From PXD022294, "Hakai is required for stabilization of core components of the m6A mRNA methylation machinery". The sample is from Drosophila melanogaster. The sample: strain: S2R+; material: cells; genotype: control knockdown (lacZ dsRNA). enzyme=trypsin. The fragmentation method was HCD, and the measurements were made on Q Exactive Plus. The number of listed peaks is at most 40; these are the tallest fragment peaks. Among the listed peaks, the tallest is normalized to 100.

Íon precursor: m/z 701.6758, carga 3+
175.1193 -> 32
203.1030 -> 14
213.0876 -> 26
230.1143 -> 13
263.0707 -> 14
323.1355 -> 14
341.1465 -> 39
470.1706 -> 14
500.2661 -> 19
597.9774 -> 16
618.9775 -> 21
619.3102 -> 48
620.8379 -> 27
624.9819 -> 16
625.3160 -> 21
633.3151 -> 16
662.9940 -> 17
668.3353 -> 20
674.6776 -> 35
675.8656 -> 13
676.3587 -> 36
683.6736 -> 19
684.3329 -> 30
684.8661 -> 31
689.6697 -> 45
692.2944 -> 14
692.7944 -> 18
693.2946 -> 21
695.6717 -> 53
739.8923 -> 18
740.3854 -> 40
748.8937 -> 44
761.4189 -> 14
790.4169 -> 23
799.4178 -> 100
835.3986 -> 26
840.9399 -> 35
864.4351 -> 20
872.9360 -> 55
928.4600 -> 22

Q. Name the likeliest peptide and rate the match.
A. ETQM[Oxidation]TQQLQTHKEELSR
Match probability: 99%

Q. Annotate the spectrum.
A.
ion	m/z
y1 +R	175.1193
y5	633.3151
y6 +K	761.4189
y8^2+ +TH	500.2661
y10^2+ +LQ	620.8379
y11^2+ +Q	684.8661
y12^2+ +Q	748.8937
y13^2+ +T	799.4178
y14^2+ +M[Oxidation]	872.9360
y15^3+ +Q	624.9819
y11-18^2+	675.8656
y11-17^2+	676.3587
y12-18^2+	739.8923
y12-17^2+	740.3854
y13-18^2+	790.4169
y14-64^2+	840.9399
y15-17^2+	928.4600
b2-18	213.0876
b3-18	341.1465
a2	203.1030
p-18^3+	695.6717
TQ internal	230.1143
y15^3+ isotope	625.3160